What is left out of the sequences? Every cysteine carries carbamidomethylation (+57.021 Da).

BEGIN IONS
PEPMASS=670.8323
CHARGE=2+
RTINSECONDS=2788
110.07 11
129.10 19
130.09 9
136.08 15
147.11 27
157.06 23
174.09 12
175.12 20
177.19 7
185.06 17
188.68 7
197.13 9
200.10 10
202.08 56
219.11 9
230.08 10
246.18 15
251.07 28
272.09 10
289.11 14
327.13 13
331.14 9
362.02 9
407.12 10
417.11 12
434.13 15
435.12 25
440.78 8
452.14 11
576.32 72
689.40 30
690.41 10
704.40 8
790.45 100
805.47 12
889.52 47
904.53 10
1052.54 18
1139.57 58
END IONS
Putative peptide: SNSM[Dioxidation]VTLGCLVK
Confidence: strong, 90%
Mods: dioxidation on M4
Precursor error: +1.8 ppm
Matched intensity: 74%
Bond coverage: 8 of 11
Observed mass: 1339.650 Da
Annotated peaks: 129.10 (y1-H2O), 130.09 (y1-NH3), 147.11 (y1), 174.09 (a2), 185.06 (b2-NH3), 202.08 (b2), 246.18 (y2), 251.07 (internal SM[Dioxidation]), 272.09 (b3-NH3), 289.11 (b3), 331.14 (internal LGC), 434.13 (b4-H2O), 435.12 (b4-NH3), 452.14 (b4), 576.32 (y5), 689.40 (y6), 790.45 (y7), 889.52 (y8), 1052.54 (y9), 1139.57 (y10)

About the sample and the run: The sample material stems from Homo sapiens. The protein sample was treated with trypsin for digestion. The mass spectrometer used was Q Exactive, with HCD as the fragmentation method.